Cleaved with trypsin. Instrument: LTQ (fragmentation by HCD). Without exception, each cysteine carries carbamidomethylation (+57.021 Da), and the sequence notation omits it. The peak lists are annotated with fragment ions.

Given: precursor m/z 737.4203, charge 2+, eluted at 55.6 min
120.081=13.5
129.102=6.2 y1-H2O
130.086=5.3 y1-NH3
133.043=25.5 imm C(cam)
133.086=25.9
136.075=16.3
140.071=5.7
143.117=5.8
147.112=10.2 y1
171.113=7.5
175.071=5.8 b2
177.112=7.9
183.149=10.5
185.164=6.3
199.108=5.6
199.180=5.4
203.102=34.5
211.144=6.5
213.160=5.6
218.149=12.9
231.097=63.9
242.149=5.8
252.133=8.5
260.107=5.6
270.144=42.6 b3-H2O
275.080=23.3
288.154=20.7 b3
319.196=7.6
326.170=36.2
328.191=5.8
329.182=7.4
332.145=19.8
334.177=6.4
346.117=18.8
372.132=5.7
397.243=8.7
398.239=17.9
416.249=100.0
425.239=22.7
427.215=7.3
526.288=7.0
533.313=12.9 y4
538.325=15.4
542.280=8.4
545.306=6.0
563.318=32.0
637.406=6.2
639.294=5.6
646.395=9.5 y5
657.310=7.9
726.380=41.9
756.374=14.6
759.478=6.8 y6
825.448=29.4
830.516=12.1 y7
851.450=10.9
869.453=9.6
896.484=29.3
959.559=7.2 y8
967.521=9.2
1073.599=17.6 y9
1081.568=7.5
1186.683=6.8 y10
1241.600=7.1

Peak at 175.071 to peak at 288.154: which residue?
Gap: 113.083 | Match: leucine or isoleucine (L/I) | Residue mass: 113.084

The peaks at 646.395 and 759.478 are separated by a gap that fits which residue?
Delta = 113.083; match: leucine or isoleucine (L/I) (residue mass 113.084).

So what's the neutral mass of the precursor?
Result 1472.826 Da; calc: (m/z − 1.00728) × 2.

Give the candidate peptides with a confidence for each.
{"SSLLNEALICLLK": "99%"}